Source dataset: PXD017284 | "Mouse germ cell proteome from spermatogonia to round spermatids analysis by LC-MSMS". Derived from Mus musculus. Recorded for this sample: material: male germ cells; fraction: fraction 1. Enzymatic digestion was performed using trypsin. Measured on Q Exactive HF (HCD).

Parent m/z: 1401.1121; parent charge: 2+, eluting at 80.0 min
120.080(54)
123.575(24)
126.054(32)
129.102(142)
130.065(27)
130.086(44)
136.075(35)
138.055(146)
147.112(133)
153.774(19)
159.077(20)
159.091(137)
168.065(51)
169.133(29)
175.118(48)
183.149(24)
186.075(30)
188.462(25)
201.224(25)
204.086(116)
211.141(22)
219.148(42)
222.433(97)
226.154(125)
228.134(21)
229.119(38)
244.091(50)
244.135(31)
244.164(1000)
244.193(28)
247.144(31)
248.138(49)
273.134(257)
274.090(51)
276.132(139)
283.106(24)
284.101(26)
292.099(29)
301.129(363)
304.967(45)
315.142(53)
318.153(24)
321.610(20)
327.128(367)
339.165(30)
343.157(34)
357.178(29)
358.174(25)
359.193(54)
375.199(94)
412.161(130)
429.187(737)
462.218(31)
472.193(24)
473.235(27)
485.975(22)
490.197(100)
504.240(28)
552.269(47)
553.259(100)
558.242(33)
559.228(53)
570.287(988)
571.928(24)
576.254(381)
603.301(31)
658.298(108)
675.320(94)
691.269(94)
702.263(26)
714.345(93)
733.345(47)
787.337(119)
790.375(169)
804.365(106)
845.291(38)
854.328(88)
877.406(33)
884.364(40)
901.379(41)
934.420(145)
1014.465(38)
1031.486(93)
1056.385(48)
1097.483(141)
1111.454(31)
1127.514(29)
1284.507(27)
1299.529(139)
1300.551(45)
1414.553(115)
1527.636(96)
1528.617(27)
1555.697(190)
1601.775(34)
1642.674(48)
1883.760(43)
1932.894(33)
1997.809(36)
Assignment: NWQFVENLQDLDSDYGSGYPNDPK [0.99]
Precursor error: -5.6 ppm
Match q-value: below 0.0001
Taxon: Mus musculus
Order taken from the database: N1-W2, N7-L8, S13-D14
Matched peaks: 147.112 y_1 | 244.164 y_2 | 359.193 y_3 | 473.235 y_4 | 570.287 y_5 | 733.345 y_6 | 790.375 y_7 | 877.406 y_8 | 934.420 y_9 | 1097.483 y_10 | 1299.529 y_12 | 1414.553 y_13 | 1527.636 y_14 | 1642.674 y_15 | 301.129 b_2 | 429.187 b_3 | 576.254 b_4 | 675.320 b_5 | 804.365 b_6 | 1031.486 b_8 | 129.102 y_1-H2O | 130.086 y_1-NH3 | 226.154 y_2-H2O | 552.269 y_5-H2O | 553.259 y_5-NH3 | 284.101 b_2-NH3 | 412.161 b_3-NH3 | 558.242 b_4-H2O | 559.228 b_4-NH3 | 658.298 b_5-NH3 | 787.337 b_6-NH3 | 901.379 b_7-NH3 | 1014.465 b_8-NH3 | 273.134 a_2 | 219.148 internal-FV-CO | 228.134 internal-NL | 229.119 internal-VE | 244.091 internal-EN | 247.144 internal-FV | 248.138 internal-QF-CO | 276.132 internal-QF | 315.142 internal-WQ | 327.128 internal-PND | 339.165 internal-ENL-H2O | 343.157 internal-VEN | 357.178 internal-ENL | 375.199 internal-QFV | 504.240 internal-QFVE | 120.080 imm. F | 136.075 imm. Y | 159.091 imm. W